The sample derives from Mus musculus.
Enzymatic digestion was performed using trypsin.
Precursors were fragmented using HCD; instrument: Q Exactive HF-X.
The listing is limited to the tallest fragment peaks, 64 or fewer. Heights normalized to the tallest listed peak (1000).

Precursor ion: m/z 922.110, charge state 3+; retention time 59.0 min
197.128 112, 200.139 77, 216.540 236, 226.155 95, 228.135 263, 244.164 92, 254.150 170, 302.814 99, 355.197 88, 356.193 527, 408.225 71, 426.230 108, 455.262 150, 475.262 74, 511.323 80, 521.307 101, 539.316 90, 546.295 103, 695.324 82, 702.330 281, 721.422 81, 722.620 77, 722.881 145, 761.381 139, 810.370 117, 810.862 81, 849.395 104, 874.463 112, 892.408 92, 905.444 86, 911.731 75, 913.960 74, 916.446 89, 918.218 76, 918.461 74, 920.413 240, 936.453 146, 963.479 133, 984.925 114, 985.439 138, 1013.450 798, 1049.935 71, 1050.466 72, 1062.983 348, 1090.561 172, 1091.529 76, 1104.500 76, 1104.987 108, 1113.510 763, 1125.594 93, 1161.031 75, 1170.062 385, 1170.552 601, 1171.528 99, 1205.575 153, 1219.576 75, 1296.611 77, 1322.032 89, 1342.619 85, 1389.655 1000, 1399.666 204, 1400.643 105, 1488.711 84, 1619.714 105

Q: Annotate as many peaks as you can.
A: 197.128 PV internal, 254.150 GPV internal, 355.197 TGPV internal, 408.225 b5-H2O, 426.230 b5, 475.262 y5, 511.323 a6, 521.307 b6-H2O, 539.316 b6, 546.295 y6, 721.422 b8-H2O, 761.381 y8, 810.370 y16++, 874.463 y9, 916.446 p-NH3+++, 920.413 y18++, 984.925 y19++, 1013.450 y20++, 1062.983 y21++, 1090.561 y11, 1104.500 y22-H2O++, 1104.987 y22-NH3++, 1113.510 y22++, 1161.031 y23-H2O++, 1170.062 y23++, 1205.575 y12, 1219.576 y24++, 1296.611 y26++, 1342.619 y13, 1399.666 y14, 1619.714 y16

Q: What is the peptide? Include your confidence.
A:
#1 ATGPVLTVGEGYGYGHDSELSQASAAAR (confidence 99%)

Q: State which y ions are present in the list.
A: y5, y6, y8, y9, y11, y12, y13, y14, y16, y18, y19, y20, y21, y22, y23, y24 and y26.